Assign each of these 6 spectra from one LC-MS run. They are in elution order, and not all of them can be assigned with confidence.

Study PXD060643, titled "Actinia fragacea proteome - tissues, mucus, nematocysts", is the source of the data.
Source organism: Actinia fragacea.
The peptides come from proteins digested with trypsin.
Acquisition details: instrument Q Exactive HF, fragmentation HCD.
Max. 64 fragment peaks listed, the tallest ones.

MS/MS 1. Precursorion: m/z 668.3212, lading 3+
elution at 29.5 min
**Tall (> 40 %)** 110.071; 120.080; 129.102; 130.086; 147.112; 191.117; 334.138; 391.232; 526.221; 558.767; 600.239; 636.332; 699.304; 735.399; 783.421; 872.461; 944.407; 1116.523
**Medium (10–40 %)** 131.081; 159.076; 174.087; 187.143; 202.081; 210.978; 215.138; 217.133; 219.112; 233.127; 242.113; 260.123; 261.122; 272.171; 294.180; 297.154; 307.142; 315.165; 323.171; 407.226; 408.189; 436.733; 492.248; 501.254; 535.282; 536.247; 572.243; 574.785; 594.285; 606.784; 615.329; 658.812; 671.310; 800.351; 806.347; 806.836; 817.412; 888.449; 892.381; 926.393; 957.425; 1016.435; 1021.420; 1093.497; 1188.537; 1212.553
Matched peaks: none made
Best candidate: no reliable match
Measured neutral mass: 2001.942 Da

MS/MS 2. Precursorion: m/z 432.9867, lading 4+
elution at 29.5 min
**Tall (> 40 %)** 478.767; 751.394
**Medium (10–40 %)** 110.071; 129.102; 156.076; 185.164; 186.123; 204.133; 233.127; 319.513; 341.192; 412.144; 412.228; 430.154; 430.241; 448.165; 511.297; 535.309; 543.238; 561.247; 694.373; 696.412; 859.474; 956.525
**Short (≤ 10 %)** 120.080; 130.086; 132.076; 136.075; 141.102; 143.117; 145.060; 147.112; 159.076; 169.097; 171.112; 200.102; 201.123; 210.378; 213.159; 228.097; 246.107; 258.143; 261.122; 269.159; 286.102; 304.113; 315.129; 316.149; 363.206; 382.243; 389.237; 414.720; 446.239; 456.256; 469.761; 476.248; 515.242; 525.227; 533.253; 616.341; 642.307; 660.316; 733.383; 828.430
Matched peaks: 147.112 [y1 +K], 204.133 [y2 +G], 341.192 [y3 +H], 269.159 [y5²⁺ +VP], 859.474 [y7 +HK[Carbamidomethyl]], 430.241 [y7²⁺], 956.525 [y8 +P], 478.767 [y8²⁺], 319.513 [y8³⁺], 535.309 [y9²⁺ +L], 145.060 [b2 +SG], 246.107 [b3 +T], 448.165 [b5 +SD], 561.247 [b6 +I], 660.316 [b7 +V], 129.102 [y1-H2O], 130.086 [y1-NH3], 186.123 [y2-H2O], 228.097 [b3-H2O], 315.129 [b4-H2O], 430.154 [b5-H2O], 543.238 [b6-H2O], 642.307 [b7-H2O], 533.253 [a6], 159.076 [internal GT], 185.164 [internal IV-CO], 213.159 [internal IV], 286.102 [internal TSD-H2O], 304.113 [internal TSD], 316.149 [internal SDI], 382.243 [internal K[Carbamidomethyl]VP], 110.071 [immonium H]
Best candidate: SGTSDIVLPHK[Carbamidomethyl]VPHGK
ID confidence: 50%
Runners-up: SGTSDIVLPH[Carbamidomethyl]KVPHGK (25%); anything else (25%)
Localization is not certain.
Measured neutral mass: 1727.918 Da

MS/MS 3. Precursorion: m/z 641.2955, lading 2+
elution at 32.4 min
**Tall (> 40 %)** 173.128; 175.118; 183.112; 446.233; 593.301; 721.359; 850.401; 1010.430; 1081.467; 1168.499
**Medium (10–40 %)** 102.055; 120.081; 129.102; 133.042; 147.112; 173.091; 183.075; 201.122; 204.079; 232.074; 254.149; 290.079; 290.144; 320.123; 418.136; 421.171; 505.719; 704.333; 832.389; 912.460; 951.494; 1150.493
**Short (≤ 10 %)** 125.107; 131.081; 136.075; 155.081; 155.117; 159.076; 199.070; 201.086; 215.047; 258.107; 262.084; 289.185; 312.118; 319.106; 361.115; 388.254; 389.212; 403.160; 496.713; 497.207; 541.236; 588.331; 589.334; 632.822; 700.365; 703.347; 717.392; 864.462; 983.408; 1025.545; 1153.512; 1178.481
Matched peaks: 175.118 [y1 +R], 290.144 [y2 +D], 389.212 [y3 +V], 446.233 [y4 +G], 593.301 [y5 +F], 721.359 [y6 +Q], 850.401 [y7 +E], 1010.430 [y8 +C[Carbamidomethyl]], 505.719 [y8²⁺], 1081.467 [y9 +A], 541.236 [y9²⁺], 1168.499 [y10 +S], 201.122 [b2 +LS], 703.347 [y6-H2O], 704.333 [y6-NH3], 832.389 [y7-H2O], 496.713 [y8-H2O²⁺], 497.207 [y8-NH3²⁺], 1150.493 [y10-H2O], 183.112 [b2-H2O], 254.149 [b3-H2O], 173.128 [a2], 131.081 [internal SA-CO], 159.076 [internal SA], 204.079 [internal AC[Carbamidomethyl]-CO], 232.074 [internal AC[Carbamidomethyl]], 258.107 [internal EQ], 262.084 [internal C[Carbamidomethyl]E-CO], 290.079 [internal C[Carbamidomethyl]E], 319.106 [internal SAC[Carbamidomethyl]], 361.115 [internal AC[Carbamidomethyl]E], 418.136 [internal C[Carbamidomethyl]EQ], 102.055 [immonium E], 120.081 [immonium F], 133.042 [immonium C(cam)]
Best candidate: LSAC[Carbamidomethyl]EQFGVDR
ID confidence: 99%
Modifications: carbamidomethylation on C4
Bonds covered: 10 of 10
Source protein: Myophilin-like isoform X1 (LOC116302598, A0A6P8IMJ4)
Measured neutral mass: 1280.576 Da

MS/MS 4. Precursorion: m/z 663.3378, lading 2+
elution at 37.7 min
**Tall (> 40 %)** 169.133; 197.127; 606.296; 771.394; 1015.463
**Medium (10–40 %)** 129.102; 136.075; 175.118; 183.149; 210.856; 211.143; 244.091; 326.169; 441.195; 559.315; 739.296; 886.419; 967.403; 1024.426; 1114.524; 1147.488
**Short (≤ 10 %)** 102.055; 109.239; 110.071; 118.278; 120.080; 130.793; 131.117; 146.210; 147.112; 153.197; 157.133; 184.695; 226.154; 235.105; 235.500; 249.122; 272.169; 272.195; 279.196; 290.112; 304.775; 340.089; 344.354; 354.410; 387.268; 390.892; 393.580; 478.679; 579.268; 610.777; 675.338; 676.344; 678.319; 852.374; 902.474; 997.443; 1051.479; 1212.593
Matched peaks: 175.118 [y1 +R], 387.268 [y3 +IV], 559.315 [y5 +GD], 771.394 [y7 +PD], 886.419 [y8 +D], 1015.463 [y9 +E], 1114.524 [y10 +V], 606.296 [y11²⁺ +P], 211.143 [b2 +IP], 1051.479 [b10], 997.443 [y9-H2O], 183.149 [a2], 169.133 [internal PV-CO], 197.127 [internal PV], 326.169 [internal PVE], 441.195 [internal PVED], 102.055 [immonium E]
Best candidate: IPVEDPDGDIVR isolated at M+1
ID confidence: 99%
Modifications: none
Bonds covered: 9 of 11
Measured neutral mass: 1324.661 Da (M+1 peak)

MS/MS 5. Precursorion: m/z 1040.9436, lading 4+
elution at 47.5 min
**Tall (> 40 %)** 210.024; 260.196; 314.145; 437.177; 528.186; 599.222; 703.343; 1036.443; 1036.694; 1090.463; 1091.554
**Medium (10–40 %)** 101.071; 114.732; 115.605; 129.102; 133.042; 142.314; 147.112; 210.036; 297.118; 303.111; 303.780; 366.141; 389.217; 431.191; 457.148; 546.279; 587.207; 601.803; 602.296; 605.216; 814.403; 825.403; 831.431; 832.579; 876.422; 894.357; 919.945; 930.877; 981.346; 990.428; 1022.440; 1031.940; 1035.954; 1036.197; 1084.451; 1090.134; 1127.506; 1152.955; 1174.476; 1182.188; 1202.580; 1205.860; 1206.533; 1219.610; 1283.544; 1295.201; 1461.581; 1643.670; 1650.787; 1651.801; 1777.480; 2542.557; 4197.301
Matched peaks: 147.112 [y1 +K], 260.196 [y2 +I], 703.343 [y6], 831.431 [y7 +K], 1091.554 [y9 +PY], 546.279 [y9²⁺], 1650.787 [y14], 876.422 [y15²⁺ +T], 919.945 [y16²⁺ +S], 1090.134 [y28³⁺], 1182.188 [y30³⁺ +YL], 1205.860 [y31³⁺ +A], 314.145 [b3 +QGQ], 129.102 [y1-H2O], 814.403 [y7-NH3], 1202.580 [y10-H2O], 601.803 [y10-H2O²⁺], 602.296 [y10-NH3²⁺], 1084.451 [y19-NH3²⁺], 297.118 [b3-NH3], 457.148 [b4-NH3], 528.186 [b5-NH3], 599.222 [b6-NH3], 930.877 [b16-H2O²⁺], 1152.955 [b20-NH3²⁺], 1461.581 [b26-H2O²⁺], 101.071 [a1], 1036.197 [prec-H2O⁴⁺], 1036.443 [prec-NH3⁴⁺], 303.111 [internal C[Carbamidomethyl]AA], 389.217 [internal PYK], 431.191 [internal PFAD], 133.042 [immonium C(cam)], 1036.694 [prec-NH3⁴⁺ iso1], 1090.463 [y28³⁺ iso1], 1651.801 [y14 iso1]
Best candidate: QGQC[Carbamidomethyl]AAYLSVC[Carbamidomethyl]QHTC[Carbamidomethyl]NPDC[Carbamidomethyl]ASTPFADEPYKPC[Carbamidomethyl]ADIK isolated at M+1
ID confidence: 70%
Runners-up: QGQC[Carbamidomethyl]AAYLSVC[Carbamidomethyl]QHTC[Carbamidomethyl]N[Deamidated]PDC[Carbamidomethyl]ASTPFADEPYKPC[Carbamidomethyl]ADIK (10%); anything else (20%)
A deamidated peptide is hard to tell from a heavier isotope of the unmodified one.
Source protein: Uncharacterized protein LOC116303960 (LOC116303960, A0A6P8IT64)
Measured neutral mass: 4159.745 Da (M+1 peak)

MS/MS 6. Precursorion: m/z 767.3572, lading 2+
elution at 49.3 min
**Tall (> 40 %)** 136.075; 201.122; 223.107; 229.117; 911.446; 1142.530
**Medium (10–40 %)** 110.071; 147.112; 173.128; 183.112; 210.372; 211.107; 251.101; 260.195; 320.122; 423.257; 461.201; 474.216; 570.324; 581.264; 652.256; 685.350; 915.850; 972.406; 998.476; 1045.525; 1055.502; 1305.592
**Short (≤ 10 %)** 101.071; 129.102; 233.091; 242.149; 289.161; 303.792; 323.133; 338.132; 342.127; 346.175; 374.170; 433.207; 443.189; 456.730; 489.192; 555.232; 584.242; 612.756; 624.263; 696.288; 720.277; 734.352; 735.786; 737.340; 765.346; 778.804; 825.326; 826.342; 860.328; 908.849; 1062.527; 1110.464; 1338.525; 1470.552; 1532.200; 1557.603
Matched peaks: none made
Best candidate: no peptide assigned
Measured neutral mass: 1532.700 Da